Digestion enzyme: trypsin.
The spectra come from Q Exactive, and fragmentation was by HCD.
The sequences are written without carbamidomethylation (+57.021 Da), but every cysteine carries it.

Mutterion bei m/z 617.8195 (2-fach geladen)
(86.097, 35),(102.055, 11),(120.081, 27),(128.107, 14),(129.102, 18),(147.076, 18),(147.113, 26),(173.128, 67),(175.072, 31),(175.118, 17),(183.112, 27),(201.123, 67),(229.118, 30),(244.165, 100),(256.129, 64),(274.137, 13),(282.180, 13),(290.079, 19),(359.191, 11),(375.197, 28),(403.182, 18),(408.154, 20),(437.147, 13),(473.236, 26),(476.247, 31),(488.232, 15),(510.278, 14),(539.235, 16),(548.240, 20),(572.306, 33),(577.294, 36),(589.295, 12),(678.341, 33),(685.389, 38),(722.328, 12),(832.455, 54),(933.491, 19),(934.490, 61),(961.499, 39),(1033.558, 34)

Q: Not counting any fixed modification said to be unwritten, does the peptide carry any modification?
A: No.

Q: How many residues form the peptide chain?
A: Residues: 11.

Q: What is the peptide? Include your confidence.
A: SSVEFLVNDPK (confidence 0.99)

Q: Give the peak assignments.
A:
* 147.113 = y1 +K
* 244.165 = y2 +P
* 359.191 = y3 +D
* 473.236 = y4 +N
* 572.306 = y5 +V
* 685.389 = y6 +L
* 832.455 = y7 +F
* 961.499 = y8 +E
* 175.072 = b2 +SS
* 274.137 = b3 +V
* 403.182 = b4 +E
* 129.102 = y1-H2O
* 256.129 = b3-H2O
* 147.076 = a2
* 201.123 = VE-CO internal
* 229.118 = VE internal
* 86.097 = immonium L/I
* 102.055 = immonium E
* 120.081 = immonium F

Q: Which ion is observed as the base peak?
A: Peak at m/z 244.165, assigned y2: the last 2 residues (PK), charge 1+.

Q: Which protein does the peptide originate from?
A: aldehyde dehydrogenase (NAD(+)) (PSYICH_LOCUS6667, A0A9P0CUI6), residues 28 to 38.

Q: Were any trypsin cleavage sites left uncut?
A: Zero missed sites.